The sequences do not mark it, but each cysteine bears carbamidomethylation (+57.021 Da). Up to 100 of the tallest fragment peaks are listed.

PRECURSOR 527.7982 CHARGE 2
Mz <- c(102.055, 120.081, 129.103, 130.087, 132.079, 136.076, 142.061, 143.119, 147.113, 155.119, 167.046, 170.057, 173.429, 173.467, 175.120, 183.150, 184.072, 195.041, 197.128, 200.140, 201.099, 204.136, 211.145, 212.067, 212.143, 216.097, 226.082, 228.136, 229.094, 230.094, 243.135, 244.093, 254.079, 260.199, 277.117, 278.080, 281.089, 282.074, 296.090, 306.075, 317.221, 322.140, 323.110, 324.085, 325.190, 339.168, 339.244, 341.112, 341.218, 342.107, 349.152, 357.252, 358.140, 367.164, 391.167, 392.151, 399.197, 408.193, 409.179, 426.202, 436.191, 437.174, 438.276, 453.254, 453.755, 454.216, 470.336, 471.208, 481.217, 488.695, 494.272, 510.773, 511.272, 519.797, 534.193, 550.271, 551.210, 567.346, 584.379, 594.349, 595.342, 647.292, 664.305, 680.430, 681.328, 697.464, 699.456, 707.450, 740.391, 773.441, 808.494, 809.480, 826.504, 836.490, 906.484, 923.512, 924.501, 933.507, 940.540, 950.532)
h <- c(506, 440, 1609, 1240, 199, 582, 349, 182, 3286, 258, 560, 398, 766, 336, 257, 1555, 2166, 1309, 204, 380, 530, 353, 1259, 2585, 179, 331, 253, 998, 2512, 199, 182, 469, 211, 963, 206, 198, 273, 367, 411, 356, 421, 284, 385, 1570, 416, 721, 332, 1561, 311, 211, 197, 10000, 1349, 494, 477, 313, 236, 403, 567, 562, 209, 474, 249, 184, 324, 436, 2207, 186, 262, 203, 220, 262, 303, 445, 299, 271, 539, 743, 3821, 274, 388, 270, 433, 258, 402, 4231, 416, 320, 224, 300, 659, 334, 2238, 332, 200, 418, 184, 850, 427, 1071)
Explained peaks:
m/z 147.113: y_1
m/z 260.199: y_2
m/z 357.252: y_3
m/z 470.336: y_4
m/z 584.379: y_5
m/z 697.464: y_6
m/z 826.504: y_7
m/z 940.540: y_8
m/z 229.094: b_2
m/z 358.140: b_3
m/z 129.103: y_1-H2O
m/z 130.087: y_1-NH3
m/z 567.346: y_5-NH3
m/z 680.430: y_6-NH3
m/z 808.494: y_7-H2O
m/z 809.480: y_7-NH3
m/z 212.067: b_2-NH3
m/z 341.112: b_3-NH3
m/z 681.328: b_6-NH3
m/z 201.099: a_2
m/z 183.150: int LP-CO
m/z 200.140: int LN-CO
m/z 211.145: int LP
m/z 216.097: int NE-CO
m/z 226.082: int NE-H2O
m/z 228.136: int LN
m/z 243.135: int EL
m/z 244.093: int NE
m/z 325.190: int NLP
m/z 341.218: int LNL
m/z 438.276: int LNLP
m/z 102.055: imm E
Candidate: NNELNLPIK
Conf.: 99%
Modified residues: none
Formula: C46H79N13O15
Explained intensity: 63%
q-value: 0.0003
Source protein: HlyC/CorC family transporter (HMPREF0397_0525, D5RBE0)
Protein positions: 254-262
Organism: Fusobacterium nucleatum

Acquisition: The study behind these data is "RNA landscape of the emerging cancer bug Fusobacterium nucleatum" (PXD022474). The sample under study is from Fusobacterium nucleatum subsp. nucleatum ATCC 23726. Recorded for this sample: strain: ATCC 23726. The protein sample was treated with trypsin for digestion. Instrument used: Orbitrap Fusion. Fragmentation used: HCD.